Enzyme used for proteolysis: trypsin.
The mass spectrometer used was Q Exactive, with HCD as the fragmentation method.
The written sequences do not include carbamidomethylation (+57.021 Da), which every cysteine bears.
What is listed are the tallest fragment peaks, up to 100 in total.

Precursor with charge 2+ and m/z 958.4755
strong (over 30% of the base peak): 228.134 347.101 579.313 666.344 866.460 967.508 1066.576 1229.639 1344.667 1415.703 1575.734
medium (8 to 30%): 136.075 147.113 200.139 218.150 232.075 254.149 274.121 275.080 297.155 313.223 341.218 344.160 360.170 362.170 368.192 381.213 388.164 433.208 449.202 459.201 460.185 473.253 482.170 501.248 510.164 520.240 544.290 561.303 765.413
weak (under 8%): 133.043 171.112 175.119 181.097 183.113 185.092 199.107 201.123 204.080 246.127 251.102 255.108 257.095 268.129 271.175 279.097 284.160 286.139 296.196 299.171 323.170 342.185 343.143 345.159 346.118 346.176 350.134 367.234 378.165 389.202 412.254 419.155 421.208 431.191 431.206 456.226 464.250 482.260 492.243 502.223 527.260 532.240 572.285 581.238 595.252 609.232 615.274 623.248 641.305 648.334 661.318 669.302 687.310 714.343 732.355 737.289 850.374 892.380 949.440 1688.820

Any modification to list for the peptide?
Modifications to report: none.

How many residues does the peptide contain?
Number of residues: 18.

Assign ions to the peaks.
133.043 [immonium C(cam)] | 136.075 [immonium Y] | 147.113 [y1] | 171.112 [internal-GI] | 181.097 [internal-PT-H2O] | 185.092 [internal-SP] | 199.107 [internal-PT] | 200.139 [a3] | 201.123 [y2-NH3] | 204.080 [internal-CA-CO] | 218.150 [y2] | 228.134 [b3] | 232.075 [internal-CA] | 246.127 [internal-LC-CO] | 251.102 [internal-DY-CO] | 268.129 [internal-SPT-H2O] | 274.121 [internal-LC] | 279.097 [internal-DY] | 284.160 [internal-VSP] | 286.139 [internal-SPT] | 313.223 [a4] | 341.218 [b4] | 344.160 [internal-PTY-H2O] | 345.159 [internal-LCA] | 347.101 [internal-CAD] | 350.134 [internal-ADY] | 362.170 [internal-PTY] | 378.165 [internal-DYV] | 381.213 [y3] | 389.202 [internal-TTVS] | 433.208 [internal-PTYA] | 449.202 [internal-ADYV] | 460.185 [internal-LCAD] | 464.250 [y4-H2O] | 473.253 [a5] | 482.260 [y4] | 501.248 [b5] | 510.164 [internal-CADY] | 544.290 [a6] | 561.303 [y5-H2O] | 572.285 [b6] | 579.313 [y5] | 648.334 [y6-H2O] | 666.344 [y6] | 669.302 [b7-H2O] | 687.310 [b7] | 765.413 [y7] | 850.374 [b8] | 866.460 [y8] | 949.440 [b9] | 967.508 [y9] | 1066.576 [y10] | 1229.639 [y11] | 1344.667 [y12] | 1415.703 [y13] | 1575.734 [y14] | 1688.820 [y15]

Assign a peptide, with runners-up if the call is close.
GGILCADYVTTVSPTYAK, 99%

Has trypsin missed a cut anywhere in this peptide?
No missed cleavages.

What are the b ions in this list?
b3, b4, b5, b6, b7, b8 and b9.